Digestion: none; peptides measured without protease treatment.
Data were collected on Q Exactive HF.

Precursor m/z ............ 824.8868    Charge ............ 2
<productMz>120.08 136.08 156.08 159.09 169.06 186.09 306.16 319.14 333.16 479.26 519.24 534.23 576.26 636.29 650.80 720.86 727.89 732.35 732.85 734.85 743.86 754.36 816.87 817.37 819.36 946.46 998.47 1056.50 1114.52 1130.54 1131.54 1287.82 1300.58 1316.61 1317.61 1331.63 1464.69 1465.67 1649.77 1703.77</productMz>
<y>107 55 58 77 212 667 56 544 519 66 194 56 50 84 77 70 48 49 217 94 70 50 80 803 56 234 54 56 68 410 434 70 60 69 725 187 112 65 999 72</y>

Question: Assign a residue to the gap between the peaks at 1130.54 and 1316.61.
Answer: Measured gap 186.07 versus residue mass 186.08: a match to tryptophan (W).

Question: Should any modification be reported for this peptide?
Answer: Modifications to report: none.

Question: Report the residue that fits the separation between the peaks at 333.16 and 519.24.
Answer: The gap amounts to 186.08; the matching residue is tryptophan (W) at residue mass 186.08.

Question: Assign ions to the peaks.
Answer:
imm F: 120.08
imm Y: 136.08
imm W: 159.09
b2-NH3: 169.06
b2: 186.09
y2: 319.14
b3: 333.16
b4: 519.24
y4: 534.23
b5: 576.26
internal PWSQH: 636.29
y11++: 732.35
y6: 817.37
y8-NH3: 1056.50
y9: 1130.54
y9 iso1: 1131.54
y10: 1316.61

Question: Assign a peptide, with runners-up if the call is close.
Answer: GQFWGQKPWSQHY, probability 99%

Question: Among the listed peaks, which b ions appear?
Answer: b2, b3, b4 and b5.

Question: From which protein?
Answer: Heterogeneous nuclear ribonucleoprotein U (HNRNPU, Q00839), residues 808 to 820.

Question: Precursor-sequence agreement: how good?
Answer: Against the calculated m/z of 824.8864, the error is +0.5 ppm.